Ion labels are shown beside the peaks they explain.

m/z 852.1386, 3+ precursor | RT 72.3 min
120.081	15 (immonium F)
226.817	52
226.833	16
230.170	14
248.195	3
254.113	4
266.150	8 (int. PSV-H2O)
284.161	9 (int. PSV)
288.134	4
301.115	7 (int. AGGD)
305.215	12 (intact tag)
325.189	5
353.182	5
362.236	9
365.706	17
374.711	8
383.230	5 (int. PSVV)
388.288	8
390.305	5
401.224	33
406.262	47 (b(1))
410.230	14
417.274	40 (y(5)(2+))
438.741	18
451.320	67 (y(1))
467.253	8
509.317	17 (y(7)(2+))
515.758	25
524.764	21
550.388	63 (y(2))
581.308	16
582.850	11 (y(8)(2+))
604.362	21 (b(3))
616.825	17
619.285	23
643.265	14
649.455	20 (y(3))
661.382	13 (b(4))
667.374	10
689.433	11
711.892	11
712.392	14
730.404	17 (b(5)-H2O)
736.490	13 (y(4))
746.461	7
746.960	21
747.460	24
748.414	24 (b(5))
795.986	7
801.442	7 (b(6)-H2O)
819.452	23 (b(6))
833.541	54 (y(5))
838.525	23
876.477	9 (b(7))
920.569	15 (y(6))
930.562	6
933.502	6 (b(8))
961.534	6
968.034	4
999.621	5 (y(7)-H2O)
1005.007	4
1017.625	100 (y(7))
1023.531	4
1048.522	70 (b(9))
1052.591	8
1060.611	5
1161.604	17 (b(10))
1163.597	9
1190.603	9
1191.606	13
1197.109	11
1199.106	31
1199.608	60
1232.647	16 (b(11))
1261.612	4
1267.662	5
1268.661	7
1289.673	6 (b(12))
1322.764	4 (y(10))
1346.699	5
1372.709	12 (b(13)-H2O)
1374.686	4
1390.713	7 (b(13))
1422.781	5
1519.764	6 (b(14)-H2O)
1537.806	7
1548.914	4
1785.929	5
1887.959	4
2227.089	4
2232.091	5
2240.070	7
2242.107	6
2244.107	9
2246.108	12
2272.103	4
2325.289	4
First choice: [+304.2071]-TPTGSAGGDLAGTFPSPSVVK[+304.2071] [almost certain]
Mods: a TMTpro tag on the N-terminus and a TMTpro tag on K21; Elemental formula: C101[13C]14H186N24[15N]4O36; Theoretical neutral mass: 2553.3936 Da; Share of listed intensity explained: 51%; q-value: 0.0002; Protein match: Cell wall surface anchor family protein (Bd1712, Q6MMC4); Precursor neutral mass: 2553.394 Da; Residues the ladder does not order: P2-T3

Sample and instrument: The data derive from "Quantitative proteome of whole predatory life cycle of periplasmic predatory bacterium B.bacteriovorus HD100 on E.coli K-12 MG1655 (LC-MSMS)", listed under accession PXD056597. Species of origin: Bdellovibrio bacteriovorus HD100. The sample: strain: HD100 and K-12 MG1655; material: cell pellet; genotype: wild type; medium: Ca/HEPES buffer. Enzyme used for proteolysis: trypsin. For these measurements the instrument was Orbitrap Fusion Lumos.